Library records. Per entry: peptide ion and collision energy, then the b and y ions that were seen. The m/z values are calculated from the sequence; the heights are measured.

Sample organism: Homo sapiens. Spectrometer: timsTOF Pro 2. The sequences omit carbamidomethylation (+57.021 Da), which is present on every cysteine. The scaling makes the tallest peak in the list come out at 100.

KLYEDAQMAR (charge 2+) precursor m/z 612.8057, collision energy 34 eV
377.197 40 y3
576.292 50 y5
649.319 100 b5
691.319 61 y6
820.362 15 y7
983.425 47 y8
1096.509 46 y9

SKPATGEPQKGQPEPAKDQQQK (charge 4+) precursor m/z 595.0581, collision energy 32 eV
387.709 22 y6++
471.754 75 y8++
531.289 40 y4
541.285 8 b11++
542.293 8 b6
584.801 81 y10++
605.315 18 b12++
646.315 17 y5
653.841 8 b13++
677.341 100 y12++
741.389 25 y13++
774.410 55 y6
845.448 32 y7
853.945 22 y15++
866.455 28 b17++
918.466 18 y16++
942.500 38 y8
946.977 40 y17++
997.501 59 y18++
1024.542 17 b10
1033.019 10 y19++
1168.596 59 y10
1353.676 20 y12
1481.771 41 y13

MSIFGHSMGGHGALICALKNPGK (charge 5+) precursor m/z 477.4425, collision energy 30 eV
301.187 100 y3
328.708 34 y6++
332.164 23 b3
415.230 98 y4
444.242 41 y8++
543.325 68 y5
600.258 37 b12++
656.409 44 y6
689.885 38 y13++
718.396 48 y14++
727.446 43 y7
760.345 42 b7
887.477 51 y8
1113.645 77 y10
1270.546 36 b13

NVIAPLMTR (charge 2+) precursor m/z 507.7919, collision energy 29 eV
327.203 63 b3
407.207 32 y3
520.291 74 y4
617.344 46 y5
688.381 88 y6
801.465 100 y7

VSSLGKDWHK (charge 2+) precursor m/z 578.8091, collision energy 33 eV
585.278 100 y4
687.367 12 b7
713.373 11 y5
770.394 38 y6
883.478 26 y7

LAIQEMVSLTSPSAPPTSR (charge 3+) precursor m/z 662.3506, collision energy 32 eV
450.233 63 y9++
555.314 100 b5
557.299 29 y11++
557.304 58 y5
628.341 41 y6
650.349 46 y13++
715.373 74 y7
715.869 77 y14++
899.458 12 y9
1299.690 11 y13

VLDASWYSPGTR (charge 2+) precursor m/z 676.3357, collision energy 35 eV
276.167 17 y2
328.187 52 b3
333.188 24 y3
399.224 33 b4
430.241 18 y4
486.256 4 b5
517.273 100 y5
680.336 57 y6
866.416 40 y7
953.448 39 y8
1024.485 23 y9
1139.512 35 y10
1177.552 9 b11
1252.596 11 y11